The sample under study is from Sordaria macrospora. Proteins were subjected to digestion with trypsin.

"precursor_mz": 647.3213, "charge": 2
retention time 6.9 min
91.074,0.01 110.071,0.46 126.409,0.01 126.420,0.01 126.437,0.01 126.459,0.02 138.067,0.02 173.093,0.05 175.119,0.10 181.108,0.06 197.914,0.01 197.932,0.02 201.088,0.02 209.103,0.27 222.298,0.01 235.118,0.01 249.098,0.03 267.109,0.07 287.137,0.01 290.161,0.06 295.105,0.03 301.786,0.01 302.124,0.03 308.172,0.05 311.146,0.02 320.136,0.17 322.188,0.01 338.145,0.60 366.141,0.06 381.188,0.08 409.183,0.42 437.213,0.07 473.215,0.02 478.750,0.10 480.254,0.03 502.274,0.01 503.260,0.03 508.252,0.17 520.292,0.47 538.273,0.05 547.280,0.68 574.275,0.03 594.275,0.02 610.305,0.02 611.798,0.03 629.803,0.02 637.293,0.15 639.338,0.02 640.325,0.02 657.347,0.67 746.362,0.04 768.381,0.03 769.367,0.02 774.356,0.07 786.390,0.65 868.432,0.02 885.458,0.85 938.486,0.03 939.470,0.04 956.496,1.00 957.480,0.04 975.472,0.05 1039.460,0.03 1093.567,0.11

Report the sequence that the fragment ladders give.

In neutral form, the 2+ precursor at m/z 647.3213 has a mass of 1292.628 Da.

y ladder, starting at 19.018 for water plus a proton, read from the C-terminus:
y1 175.119: +156.101 = R
y2 322.188: +147.069 = F
y4 520.292: +198.104 = a gap, perhaps P + T
y5 657.347: +137.055 = H
y6 786.390: +129.043 = E
y7 885.458: +99.068 = V
y8 956.496: +71.038 = A
y9 1093.567: +137.071 = H
Gap from the last y ion to MH+: 200.07 = a gap, perhaps A + E

Start at 1.007 (a proton) and follow the b series from the N-terminus:
b2 201.088: +200.081 = a gap, perhaps A + E
b3 338.145: +137.057 = H
b4 409.183: +71.038 = A
b5 508.252: +99.069 = V
b6 637.293: +129.041 = E
b7 774.356: +137.063 = H

Together the steps give <200.081>HAVEH<198.104>FR, with each open stretch written as its mass.

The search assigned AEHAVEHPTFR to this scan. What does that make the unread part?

- AE: calculated 200.080, observed 200.081
- PT: calculated 198.100, observed 198.104
The whole peptide comes to 1292.626 Da, against 1292.628 measured.

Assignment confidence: very strong, 99%
Assigned peaks: Imm-H 110.071; a2 173.093; y1 175.119; int HA-CO 181.108; b2 201.088; int HA 209.103; int HP 235.118; int EH-H2O 249.098; int EH 267.109; int HAV 308.172; b3-H2O 320.136; y2 322.188; b3 338.145; a4 381.188; b4 409.183; int EHAV 437.213; y8^2 478.750; a5 480.254; y4-H2O 502.274; y4-NH3 503.260; b5 508.252; y4 520.292; y9-H2O^2 538.273; y9^2 547.280; y10^2 611.798; b6 637.293; y5-H2O 639.338; y5-NH3 640.325; y5 657.347; a7 746.362; y6-H2O 768.381; y6-NH3 769.367; b7 774.356; y6 786.390; y7-NH3 868.432; y7 885.458; y8-H2O 938.486; y8-NH3 939.470; y8 956.496; y9 1093.567